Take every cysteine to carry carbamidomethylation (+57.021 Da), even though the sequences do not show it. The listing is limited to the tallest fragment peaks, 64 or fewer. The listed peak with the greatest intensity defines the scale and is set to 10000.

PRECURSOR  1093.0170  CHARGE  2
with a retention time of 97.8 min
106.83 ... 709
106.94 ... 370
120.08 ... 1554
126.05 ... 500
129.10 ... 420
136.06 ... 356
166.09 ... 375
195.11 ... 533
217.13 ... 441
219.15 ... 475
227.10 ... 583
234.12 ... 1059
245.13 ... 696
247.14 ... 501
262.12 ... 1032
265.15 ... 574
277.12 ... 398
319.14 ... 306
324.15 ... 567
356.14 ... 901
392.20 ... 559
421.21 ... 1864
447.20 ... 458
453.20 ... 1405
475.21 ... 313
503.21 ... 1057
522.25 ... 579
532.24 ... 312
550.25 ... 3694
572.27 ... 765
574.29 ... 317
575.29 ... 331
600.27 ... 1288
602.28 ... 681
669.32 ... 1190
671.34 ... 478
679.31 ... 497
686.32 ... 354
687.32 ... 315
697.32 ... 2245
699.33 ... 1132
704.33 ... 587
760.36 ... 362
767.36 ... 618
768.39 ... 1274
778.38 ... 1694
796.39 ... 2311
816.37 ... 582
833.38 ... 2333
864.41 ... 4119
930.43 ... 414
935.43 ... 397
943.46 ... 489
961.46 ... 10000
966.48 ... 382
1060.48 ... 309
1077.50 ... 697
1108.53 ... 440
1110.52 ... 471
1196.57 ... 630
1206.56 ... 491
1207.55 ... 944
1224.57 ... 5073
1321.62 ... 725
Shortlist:
#1 NFGQKEEPFFPPPEEFVF, 0.99
Elemental formula: C107H141N21O29
Calculated monoisotopic mass: 2184.0204 Da
Mass error: -0.4 ppm
Backbone bonds with an ion: 13 of 17
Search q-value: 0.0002
Protein's organism: Homo sapiens
Assigned peaks: y8 = 961.46; b10 = 1224.57; y7 = 864.41; int PPPEE = 550.25; b7 = 833.38; int PPPEEF = 697.32; int PPPE = 421.21; immonium F = 120.08; int PPEE = 453.20; int PPEEF = 600.27; int PPEEFV = 699.33; a2 = 234.12; int EEPF = 503.21; b2 = 262.12; b10-NH3 = 1207.55; int EEP = 356.14; b11 = 1321.62; b9 = 1077.50; int PF = 245.13; int PEEFV = 602.28; a10 = 1196.57; y6 = 767.36; b6 = 704.33; int EP = 227.10; y2 = 265.15; int PPE = 324.15; int PFF = 392.20; b10-H2O = 1206.56; y8-H2O = 943.46; b4 = 447.20; int PF-CO = 217.13; y9 = 1108.53; b8 = 930.43; int EF = 277.12; y1 = 166.09; b6-H2O = 686.32; b5 = 575.29; b9-NH3 = 1060.48; b3 = 319.14

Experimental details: Biological source: Homo sapiens. Recorded for this sample: material: prefrontal cortex, sarkosyl-insoluble filament extract; clinical group: FTLD-TDP type C; extract: sarkosyl-insoluble, chymotrypsin digest; fraction: 4. Cleaved with chymotrypsin. Instrument: Q Exactive Plus, HCD.